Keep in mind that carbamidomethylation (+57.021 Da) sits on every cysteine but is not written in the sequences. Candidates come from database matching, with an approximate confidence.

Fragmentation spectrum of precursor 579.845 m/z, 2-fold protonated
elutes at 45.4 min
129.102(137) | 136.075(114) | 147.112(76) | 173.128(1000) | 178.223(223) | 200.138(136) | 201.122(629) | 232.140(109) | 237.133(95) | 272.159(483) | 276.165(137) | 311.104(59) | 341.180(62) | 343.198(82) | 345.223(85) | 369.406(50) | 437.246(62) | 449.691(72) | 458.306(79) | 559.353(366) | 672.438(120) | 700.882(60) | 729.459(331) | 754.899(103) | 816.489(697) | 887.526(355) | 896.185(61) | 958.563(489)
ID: SLAASGITLLGR
Conf.: 99%
Elemental formula: C50H91N15O16
Monoisotopic mass: 1157.6768 Da
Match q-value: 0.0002
Organism: Mycolicibacterium smegmatis
Precursor neutral mass: 1157.675 Da
Stretches of unproven order: S1-L2, G11-R12
Marked peaks:
232.140: y2
345.223: y3
458.306: y4
559.353: y5
672.438: y6
729.459: y7
816.489: y8
887.526: y9
958.563: y10
201.122: b2
272.159: b3
343.198: b4
173.128: a2

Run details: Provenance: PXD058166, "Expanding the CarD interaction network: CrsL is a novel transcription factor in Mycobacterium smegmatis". Taxonomy: Mycolicibacterium smegmatis. Sample details: material: cells; genotype: wild type (untagged); time: stationary phase (24 h); medium: Middlebrook 7H9 with 0.2% glycerol and 0.05% Tween 80; extract: anti-FLAG immunoprecipitation eluate. Proteolytic enzyme: trypsin. MS instrument: Orbitrap Fusion Lumos | fragmentation: HCD.